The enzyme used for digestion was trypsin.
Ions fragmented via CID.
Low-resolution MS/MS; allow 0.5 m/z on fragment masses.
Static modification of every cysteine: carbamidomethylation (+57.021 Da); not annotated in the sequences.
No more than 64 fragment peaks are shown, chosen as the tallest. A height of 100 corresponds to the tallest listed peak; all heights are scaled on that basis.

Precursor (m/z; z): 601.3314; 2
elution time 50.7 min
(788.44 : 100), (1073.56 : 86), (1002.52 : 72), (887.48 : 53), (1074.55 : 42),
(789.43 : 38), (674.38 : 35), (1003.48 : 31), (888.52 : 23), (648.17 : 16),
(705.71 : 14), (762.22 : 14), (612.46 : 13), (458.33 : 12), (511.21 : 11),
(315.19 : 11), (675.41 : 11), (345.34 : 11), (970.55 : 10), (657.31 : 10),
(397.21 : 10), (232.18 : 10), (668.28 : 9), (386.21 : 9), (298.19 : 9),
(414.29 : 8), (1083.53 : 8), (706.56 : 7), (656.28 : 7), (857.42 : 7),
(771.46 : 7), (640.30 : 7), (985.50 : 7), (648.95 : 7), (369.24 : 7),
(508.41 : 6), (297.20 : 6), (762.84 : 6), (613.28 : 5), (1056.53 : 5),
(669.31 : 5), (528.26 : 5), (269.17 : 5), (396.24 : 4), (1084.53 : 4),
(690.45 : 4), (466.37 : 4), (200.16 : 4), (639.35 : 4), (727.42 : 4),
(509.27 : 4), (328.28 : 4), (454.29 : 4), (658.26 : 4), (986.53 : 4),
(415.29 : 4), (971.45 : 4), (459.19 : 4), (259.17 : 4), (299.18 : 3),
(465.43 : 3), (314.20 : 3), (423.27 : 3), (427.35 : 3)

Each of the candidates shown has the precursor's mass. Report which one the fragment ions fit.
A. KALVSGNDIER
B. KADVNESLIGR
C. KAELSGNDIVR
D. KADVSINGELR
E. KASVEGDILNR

Candidate B: KADVNESLIGR. In terms of matched b and y ions, the counts are 3 for A, 15 for B, 3 for C, 7 for D and 6 for E.

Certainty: confident
Marked peaks:
200.16  b2
232.18  y2
297.20  b3-H2O
298.19  b3-NH3
315.19  b3
328.28  y3-NH3
345.34  y3
386.21  a4
396.24  b4-H2O
397.21  b4-NH3
414.29  b4
458.33  y4
459.19  y4 M+1
511.21  b5-NH3
639.35  b6-H2O
640.30  b6-NH3
657.31  b6
658.26  b6 M+1
674.38  y6
675.41  y6 M+1
727.42  b7-NH3
771.46  y7-NH3
788.44  y7
789.43  y7 M+1
857.42  b8
887.48  y8
888.52  y8 M+1
970.55  b9
971.45  b9 M+1
985.50  y9-NH3
986.53  y9-NH3 M+1
1002.52  y9
1003.48  y9 M+1
1056.53  y10-NH3
1073.56  y10
1074.55  y10 M+1